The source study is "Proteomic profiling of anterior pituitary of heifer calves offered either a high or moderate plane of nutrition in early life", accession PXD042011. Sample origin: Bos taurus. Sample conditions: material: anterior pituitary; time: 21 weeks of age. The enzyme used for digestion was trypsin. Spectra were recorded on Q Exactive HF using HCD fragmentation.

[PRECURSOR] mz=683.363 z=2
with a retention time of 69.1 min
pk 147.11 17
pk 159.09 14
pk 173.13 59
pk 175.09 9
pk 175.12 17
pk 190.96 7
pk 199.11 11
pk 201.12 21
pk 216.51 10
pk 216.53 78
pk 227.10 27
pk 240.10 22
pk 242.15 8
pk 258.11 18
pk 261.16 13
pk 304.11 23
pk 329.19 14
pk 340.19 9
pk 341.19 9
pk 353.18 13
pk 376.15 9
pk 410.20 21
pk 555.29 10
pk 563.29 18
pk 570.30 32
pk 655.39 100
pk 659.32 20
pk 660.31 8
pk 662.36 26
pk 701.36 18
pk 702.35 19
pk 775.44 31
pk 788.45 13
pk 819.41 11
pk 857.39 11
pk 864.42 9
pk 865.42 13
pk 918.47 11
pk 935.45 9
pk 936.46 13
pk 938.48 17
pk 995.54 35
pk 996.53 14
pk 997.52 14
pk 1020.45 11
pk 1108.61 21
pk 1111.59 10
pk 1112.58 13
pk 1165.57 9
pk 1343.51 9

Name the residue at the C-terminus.
R (arginine).

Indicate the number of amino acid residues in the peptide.
Residue count: 12.

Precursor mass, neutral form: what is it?
1364.711 Da = 2 × (m/z − 1.00728).

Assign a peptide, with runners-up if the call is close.
EQLGYIVFSGPR (99%)

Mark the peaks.
y1 (175.12) | b2-H2O (240.10) | b2 (258.11) | y3 (329.19) | b3-H2O (353.18) | b4-H2O (410.20) | y5 (563.29) | y6 (662.36) | y7 (775.44) | y9 (995.54) | y10 (1108.61)

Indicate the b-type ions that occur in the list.
b2.